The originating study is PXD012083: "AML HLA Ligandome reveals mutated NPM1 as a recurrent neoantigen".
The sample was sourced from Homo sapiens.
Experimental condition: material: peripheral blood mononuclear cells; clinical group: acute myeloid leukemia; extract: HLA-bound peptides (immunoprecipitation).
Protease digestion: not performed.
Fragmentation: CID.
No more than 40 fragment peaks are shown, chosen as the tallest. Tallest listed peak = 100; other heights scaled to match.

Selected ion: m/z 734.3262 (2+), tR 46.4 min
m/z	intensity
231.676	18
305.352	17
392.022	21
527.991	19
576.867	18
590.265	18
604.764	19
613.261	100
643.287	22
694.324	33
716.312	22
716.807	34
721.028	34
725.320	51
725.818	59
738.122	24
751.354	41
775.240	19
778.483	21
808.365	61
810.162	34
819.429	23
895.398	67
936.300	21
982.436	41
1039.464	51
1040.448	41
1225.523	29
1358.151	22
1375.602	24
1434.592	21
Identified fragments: y8 694.324, y9 751.354, y10 808.365, y11 895.398, y12 982.436, y13 1039.464, y15 1225.523, y15(2+) 613.261, prec-H2O(2+) 725.320, prec-NH3(2+) 725.818
Best match: LEGEGSSGGGGRGGGSF - highly likely
Formula: C58H90N20O25
Intensity explained: 52%
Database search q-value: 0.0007
Protein: Keratin, type I cytoskeletal 10 (KRT10, P13645)
Location: 453-469
Species: Homo sapiens
Precursor neutral mass: 1466.638 Da